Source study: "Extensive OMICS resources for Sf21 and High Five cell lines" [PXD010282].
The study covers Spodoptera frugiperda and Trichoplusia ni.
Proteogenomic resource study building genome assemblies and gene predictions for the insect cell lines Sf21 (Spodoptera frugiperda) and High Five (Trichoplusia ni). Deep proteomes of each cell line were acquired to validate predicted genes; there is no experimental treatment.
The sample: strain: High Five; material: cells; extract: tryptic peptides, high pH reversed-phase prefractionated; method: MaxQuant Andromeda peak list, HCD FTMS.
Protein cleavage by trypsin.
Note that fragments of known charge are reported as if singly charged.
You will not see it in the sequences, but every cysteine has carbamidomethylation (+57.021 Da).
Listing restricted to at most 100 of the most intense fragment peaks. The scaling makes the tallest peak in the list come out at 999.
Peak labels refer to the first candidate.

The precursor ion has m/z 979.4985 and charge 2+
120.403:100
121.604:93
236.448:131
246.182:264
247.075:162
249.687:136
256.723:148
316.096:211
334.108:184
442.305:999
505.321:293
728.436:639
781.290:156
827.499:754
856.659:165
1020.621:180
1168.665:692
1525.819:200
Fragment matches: y4 (442.305) | y9 (827.499) | y12 (1168.665) | y8 (728.436) | y2 (246.182) | b3-H2O (316.096) | y15 (1525.819) | b3 (334.108) | b2 (247.075)
First choice: MDSVEEVNNIVGSAAPVVK [0.90]
Mods: none; Mass error: -0.1 ppm; Intensity explained: 75%; Bond coverage: 8 of 18; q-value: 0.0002; Organism: Trichoplusia ni; Measured neutral mass: 1956.982 Da